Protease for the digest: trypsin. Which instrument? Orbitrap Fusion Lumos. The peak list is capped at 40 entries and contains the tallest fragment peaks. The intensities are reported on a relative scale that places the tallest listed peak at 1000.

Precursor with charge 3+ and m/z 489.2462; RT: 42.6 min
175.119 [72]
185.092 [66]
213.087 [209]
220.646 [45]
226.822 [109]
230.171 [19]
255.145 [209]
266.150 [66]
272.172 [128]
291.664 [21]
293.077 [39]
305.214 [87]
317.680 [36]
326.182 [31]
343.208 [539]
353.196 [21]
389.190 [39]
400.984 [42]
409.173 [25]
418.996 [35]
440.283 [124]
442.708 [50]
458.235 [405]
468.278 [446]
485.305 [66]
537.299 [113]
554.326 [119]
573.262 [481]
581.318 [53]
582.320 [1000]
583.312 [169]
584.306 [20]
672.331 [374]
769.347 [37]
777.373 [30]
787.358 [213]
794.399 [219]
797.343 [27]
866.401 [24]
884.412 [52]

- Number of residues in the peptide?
  It contains 10 residues.

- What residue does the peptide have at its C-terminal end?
  Arginine, written R.

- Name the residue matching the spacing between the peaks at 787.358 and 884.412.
  They sit 97.054 apart, and that matches proline (P) (residue mass 97.053).

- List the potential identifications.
  [TMTpro]-YNPDVDDAPR
Conf.: 0.99

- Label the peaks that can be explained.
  [(175.119, "y1+"), (272.172, "y2+"), (343.208, "y3+"), (458.235, "y4+"), (573.262, "y5+"), (672.331, "y6+"), (787.358, "y7+"), (884.412, "y8+"), (442.708, "y8++"), (468.278, "b1+"), (582.320, "b2+"), (794.399, "b4+"), (255.145, "y2-NH3+"), (326.182, "y3-NH3+"), (769.347, "y7-H2O+"), (866.401, "y8-H2O+"), (777.373, "b4-NH3+"), (440.283, "a1+"), (554.326, "a2+"), (185.092, "internal-PD-CO"), (213.087, "internal-PD"), (305.214, "tag ion")]